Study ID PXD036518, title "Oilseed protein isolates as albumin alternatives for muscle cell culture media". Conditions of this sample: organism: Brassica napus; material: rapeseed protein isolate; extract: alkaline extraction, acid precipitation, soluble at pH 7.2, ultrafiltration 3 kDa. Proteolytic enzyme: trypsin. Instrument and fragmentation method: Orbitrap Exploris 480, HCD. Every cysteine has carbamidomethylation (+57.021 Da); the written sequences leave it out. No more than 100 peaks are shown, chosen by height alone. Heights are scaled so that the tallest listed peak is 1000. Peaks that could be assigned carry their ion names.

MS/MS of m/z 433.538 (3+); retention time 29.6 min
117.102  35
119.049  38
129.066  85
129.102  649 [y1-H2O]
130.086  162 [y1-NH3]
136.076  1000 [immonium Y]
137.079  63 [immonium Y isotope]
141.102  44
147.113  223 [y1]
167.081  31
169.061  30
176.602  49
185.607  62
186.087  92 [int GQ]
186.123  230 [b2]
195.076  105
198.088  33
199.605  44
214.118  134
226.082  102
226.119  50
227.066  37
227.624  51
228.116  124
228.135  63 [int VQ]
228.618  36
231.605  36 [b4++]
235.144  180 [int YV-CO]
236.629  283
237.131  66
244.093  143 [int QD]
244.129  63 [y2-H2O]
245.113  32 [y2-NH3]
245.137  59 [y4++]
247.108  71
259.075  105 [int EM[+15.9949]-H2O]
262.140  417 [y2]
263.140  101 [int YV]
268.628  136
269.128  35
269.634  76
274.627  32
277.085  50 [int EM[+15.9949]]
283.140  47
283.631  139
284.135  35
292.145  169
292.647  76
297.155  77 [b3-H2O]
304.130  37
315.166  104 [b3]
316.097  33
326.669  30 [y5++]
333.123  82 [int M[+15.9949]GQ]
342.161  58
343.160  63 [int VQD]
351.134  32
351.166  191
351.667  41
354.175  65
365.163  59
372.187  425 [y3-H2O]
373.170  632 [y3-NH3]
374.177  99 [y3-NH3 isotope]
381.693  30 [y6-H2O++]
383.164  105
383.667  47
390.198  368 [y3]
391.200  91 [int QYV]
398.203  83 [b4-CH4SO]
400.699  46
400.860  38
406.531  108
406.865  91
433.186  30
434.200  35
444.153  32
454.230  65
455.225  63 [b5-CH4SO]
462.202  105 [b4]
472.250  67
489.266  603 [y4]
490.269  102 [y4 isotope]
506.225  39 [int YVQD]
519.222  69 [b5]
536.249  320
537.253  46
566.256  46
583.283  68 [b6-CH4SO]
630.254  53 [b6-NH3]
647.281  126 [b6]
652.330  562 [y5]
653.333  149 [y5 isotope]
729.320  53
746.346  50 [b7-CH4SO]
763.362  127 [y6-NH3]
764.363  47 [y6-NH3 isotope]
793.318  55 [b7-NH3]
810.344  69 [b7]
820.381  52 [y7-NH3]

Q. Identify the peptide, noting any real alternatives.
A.
  GKEM[+15.9949]GQYVQDK: secure

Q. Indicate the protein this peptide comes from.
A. Oleosin S2-2 (S2, C3S7F1, Brassica napus), residues 155 to 165; the same sequence is also encoded elsewhere (other genes: 5).